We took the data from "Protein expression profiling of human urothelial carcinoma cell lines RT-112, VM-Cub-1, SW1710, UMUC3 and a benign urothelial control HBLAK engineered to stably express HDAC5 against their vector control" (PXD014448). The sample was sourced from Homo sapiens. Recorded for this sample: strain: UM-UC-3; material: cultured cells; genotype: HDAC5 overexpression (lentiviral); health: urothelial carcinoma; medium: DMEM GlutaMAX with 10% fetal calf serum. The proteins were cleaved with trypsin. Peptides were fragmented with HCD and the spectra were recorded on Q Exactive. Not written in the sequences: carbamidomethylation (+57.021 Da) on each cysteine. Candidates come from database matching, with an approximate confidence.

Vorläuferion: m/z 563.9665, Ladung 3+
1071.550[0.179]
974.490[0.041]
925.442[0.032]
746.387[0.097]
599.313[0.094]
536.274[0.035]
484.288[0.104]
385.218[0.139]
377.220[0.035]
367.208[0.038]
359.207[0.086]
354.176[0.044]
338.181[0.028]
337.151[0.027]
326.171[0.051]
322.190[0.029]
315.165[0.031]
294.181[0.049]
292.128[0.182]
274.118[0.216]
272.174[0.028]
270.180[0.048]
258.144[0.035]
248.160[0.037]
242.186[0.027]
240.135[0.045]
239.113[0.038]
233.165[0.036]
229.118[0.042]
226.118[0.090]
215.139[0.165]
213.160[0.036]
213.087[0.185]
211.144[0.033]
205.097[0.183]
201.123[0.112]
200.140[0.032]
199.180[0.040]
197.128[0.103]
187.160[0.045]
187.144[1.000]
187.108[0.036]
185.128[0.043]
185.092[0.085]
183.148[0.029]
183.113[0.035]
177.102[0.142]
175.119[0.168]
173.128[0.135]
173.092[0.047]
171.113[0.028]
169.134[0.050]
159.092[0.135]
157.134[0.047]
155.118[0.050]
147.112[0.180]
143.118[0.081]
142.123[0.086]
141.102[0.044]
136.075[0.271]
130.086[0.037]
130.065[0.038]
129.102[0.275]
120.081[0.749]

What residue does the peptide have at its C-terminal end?
It is lysine (K).

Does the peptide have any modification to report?
None.

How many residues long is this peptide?
15 amino acid residues.

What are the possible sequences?
TIFGSIPDIFDVHTK - 0.99

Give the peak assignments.
147.11: y1; 248.16: y2; 385.22: y3; 484.29: y4; 599.31: y5; 746.39: y6; 974.49: y8; 1071.55: y9; 536.27: y9++; 215.14: b2; 129.10: y1-H2O; 130.09: y1-NH3; 367.21: y3-H2O; 197.13: b2-H2O; 187.14: a2; 173.13: SI-CO internal; 177.10: FG-CO internal; 183.11: SI-H2O internal; 183.15: IP-CO internal; 185.09: PD-CO internal; 201.12: SI internal; 205.10: FG internal; 211.14: IP internal; 213.09: PD internal; 229.12: DI internal; 239.11: HT internal; 240.14: GSI-H2O internal; 258.14: GSI internal; 274.12: FGS-H2O internal; 292.13: FGS internal; 326.17: IPD internal; 338.18: VHT internal; 120.08: F immonium

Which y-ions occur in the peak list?
y1, y2, y3, y4, y5, y6, y8 and y9.

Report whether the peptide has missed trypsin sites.
None were missed.

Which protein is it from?
Protein ECT2 (ECT2, Q9H8V3), residues 500 to 514.